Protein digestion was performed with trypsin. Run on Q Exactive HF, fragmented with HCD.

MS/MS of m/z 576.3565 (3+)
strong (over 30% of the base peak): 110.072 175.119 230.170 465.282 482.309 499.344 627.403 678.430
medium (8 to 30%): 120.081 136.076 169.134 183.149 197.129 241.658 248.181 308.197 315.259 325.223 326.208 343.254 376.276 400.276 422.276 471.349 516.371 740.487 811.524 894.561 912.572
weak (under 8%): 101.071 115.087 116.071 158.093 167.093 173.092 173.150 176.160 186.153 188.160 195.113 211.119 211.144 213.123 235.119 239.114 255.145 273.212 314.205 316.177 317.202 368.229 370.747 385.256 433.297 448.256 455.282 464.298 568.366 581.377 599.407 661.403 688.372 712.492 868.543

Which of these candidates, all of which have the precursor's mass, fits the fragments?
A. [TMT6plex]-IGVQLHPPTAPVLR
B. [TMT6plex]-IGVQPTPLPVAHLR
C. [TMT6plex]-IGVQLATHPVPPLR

Answer: C

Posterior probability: 99%
Peaks accounted for: y1 at 175.119, y3 at 385.256, y4 at 482.309, y4(2+) at 241.658, y5 at 581.377, y6 at 678.430, b1 at 343.254, b2 at 400.276, b3 at 499.344, b4 at 627.403, b5 at 740.487, b6 at 811.524, b7 at 912.572, y1-17 at 158.093, y3-17 at 368.229, y4-18 at 464.298, y4-17 at 465.282, y6-17 at 661.403, b7-18 at 894.561, a1 at 315.259, a3 at 471.349, a4 at 599.407, a5 at 712.492, int(PV-28) at 169.134, int(AT) at 173.092, int(PL-28) at 183.149, int(PP) at 195.113, int(PV) at 197.129, int(TH-28) at 211.119, int(PL) at 211.144, int(HP) at 235.119, int(TH) at 239.114, int(PPL) at 308.197, Q immonium at 101.071, H immonium at 110.072, intact tag at 230.170